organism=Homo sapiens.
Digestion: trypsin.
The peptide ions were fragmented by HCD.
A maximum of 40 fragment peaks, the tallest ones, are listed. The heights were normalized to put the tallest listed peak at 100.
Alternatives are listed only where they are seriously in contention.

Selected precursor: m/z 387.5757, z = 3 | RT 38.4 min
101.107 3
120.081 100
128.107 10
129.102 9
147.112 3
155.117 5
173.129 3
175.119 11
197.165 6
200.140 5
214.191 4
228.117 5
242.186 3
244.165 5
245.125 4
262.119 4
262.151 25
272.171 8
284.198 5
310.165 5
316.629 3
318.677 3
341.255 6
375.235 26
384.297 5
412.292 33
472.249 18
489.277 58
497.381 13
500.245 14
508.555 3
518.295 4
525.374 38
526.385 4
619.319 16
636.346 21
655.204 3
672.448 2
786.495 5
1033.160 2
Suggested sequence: KLVAIFNLSR
Chance of being right: 0.99
Chemical formula: C54H93N15O13
Theoretical neutral mass: 1159.7077 Da
Protein: Cytoplasmic dynein 2 heavy chain 1 (DYNC2H1, Q8NCM8)
Location: 1844-1853
Stretches of unproven order: K1-L2
Fragment ions: [(175.119, "y1+"), (262.151, "y2+"), (375.235, "y3+"), (489.277, "y4+"), (636.346, "y5+"), (318.677, "y5++"), (242.186, "b2+"), (341.255, "b3+"), (412.292, "b4+"), (525.374, "b5+"), (672.448, "b6+"), (245.125, "y2-NH3+"), (472.249, "y4-NH3+"), (619.319, "y5-NH3+"), (310.165, "y5-NH3++"), (101.107, "a1+"), (214.191, "a2+"), (384.297, "a4+"), (497.381, "a5+"), (262.119, "internal FN"), (284.198, "internal LVA"), (120.081, "Imm-F")]